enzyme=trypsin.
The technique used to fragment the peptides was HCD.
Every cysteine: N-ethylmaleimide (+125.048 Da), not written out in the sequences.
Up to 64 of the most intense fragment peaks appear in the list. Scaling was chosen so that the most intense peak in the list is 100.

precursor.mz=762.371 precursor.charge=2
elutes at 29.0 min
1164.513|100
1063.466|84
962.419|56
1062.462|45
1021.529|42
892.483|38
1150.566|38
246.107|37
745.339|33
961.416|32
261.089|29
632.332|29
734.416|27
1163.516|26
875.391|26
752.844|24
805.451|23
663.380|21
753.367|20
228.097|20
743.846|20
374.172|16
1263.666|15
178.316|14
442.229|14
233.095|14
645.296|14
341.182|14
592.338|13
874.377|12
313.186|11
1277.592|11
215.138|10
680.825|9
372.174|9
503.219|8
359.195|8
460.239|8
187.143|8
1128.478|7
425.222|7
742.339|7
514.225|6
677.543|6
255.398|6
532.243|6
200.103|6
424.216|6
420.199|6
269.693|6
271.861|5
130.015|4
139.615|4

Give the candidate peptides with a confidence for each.
MELEESAAASTTRK (confidence 0.99)

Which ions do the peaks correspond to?
a2 at 233.10, b2 at 261.09, y7-NH3++ at 359.20, int. ELE at 372.17, b3 at 374.17, b4 at 503.22, y5 at 592.34, y12++ at 632.33, y6 at 663.38, y7 at 734.42, parent-H2O++ at 753.37, y8 at 805.45, y9 at 892.48, y10 at 1021.53, y11 at 1150.57, y12 at 1263.67
Likely also present: SGTLTTSETAHNM(ox)R, charge 2, m/z 761.35; its peaks: b3 at 246.11, b5 at 460.24, y6 at 745.34, y7 at 874.38, y8 at 961.42, y9 at 1062.46, y10 at 1163.52